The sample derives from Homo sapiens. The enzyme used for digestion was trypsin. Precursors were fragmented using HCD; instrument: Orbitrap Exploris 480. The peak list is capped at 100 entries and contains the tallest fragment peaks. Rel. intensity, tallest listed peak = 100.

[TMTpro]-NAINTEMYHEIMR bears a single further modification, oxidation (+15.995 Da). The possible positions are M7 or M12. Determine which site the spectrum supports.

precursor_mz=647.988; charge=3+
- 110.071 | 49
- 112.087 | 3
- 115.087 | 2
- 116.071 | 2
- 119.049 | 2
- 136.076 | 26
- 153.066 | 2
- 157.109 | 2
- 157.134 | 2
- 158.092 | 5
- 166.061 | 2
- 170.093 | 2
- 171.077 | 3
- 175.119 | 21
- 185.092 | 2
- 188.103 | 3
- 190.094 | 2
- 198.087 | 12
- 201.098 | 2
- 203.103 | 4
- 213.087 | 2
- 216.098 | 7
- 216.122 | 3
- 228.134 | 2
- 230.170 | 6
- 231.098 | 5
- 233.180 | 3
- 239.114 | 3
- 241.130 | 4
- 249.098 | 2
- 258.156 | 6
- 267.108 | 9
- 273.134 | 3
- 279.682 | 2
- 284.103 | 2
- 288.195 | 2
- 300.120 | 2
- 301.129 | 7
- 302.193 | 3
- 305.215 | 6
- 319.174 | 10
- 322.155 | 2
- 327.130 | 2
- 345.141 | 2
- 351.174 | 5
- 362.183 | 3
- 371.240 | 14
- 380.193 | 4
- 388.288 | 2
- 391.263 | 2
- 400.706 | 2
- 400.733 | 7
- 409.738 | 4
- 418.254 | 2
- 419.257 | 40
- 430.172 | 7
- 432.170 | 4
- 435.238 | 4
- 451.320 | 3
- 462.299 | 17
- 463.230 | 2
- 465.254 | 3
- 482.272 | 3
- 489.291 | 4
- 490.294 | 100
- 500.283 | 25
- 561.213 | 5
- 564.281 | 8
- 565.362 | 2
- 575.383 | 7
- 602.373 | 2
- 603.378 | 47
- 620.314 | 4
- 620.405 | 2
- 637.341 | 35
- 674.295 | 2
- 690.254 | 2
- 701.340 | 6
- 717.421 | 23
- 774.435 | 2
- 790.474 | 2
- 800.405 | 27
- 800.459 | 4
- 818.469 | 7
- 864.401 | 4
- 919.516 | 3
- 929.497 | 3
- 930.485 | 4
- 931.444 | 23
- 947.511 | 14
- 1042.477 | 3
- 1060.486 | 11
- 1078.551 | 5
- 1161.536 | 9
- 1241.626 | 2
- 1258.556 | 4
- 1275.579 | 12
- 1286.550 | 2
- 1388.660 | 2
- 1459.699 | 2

Modification at M12 explains y5^2 at 351.174, y4 at 564.281 and y5 at 701.340; modification at M7 does not. It sits on M12: [TMTpro]-NAINTEMYHEIM[Oxidation]R.

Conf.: 0.99
Marked peaks: 110.07: Imm-H | 112.09: Imm-R-NH3 | 136.08: Imm-Y | 153.07: y2-NH3^2 | 157.11: y1-H2O | 158.09: y1-NH3 | 175.12: y1 | 188.10: internal NT-CO | 198.09: internal NT-H2O | 203.10: internal TE-CO | 213.09: internal TE-H2O | 216.10: internal NT | 228.13: internal IN | 231.10: internal TE | 239.11: internal HE-CO | 249.10: internal HE-H2O | 258.16: y2-CH4SO | 267.11: internal HE | 273.13: internal YH-CO | 301.13: internal YH | 305.22: whole tag | 319.17: y5-CH4SO^2 | 322.16: y2 | 327.13: internal NTE-H2O | 345.14: internal NTE | 351.17: y5^2 | 362.18: internal HEI-H2O | 371.24: y3-CH4SO | 380.19: internal HEI | 391.26: a1 | 419.26: b1 | 430.17: internal YHE | 432.17: internal MYH | 435.24: y3 | 462.30: a2 | 490.29: b2 | 500.28: y4-CH4SO | 561.21: internal EMYH | 564.28: y4 | 575.38: a3 | 603.38: b3 | 637.34: y5-CH4SO | 701.34: y5 | 717.42: b4 | 790.47: a5 | 800.41: y6-CH4SO | 800.46: b5-H2O | 818.47: b5 | 864.40: y6 | 919.52: a6 | 929.50: b6-H2O | 930.49: b6-NH3 | 931.44: y7-CH4SO | 947.51: b6 | 1060.49: y8-CH4SO | 1078.55: b7 | 1161.54: y9-CH4SO | 1241.63: b8 | 1275.58: y10-CH4SO | 1388.66: y11-CH4SO | 1459.70: y12-CH4SO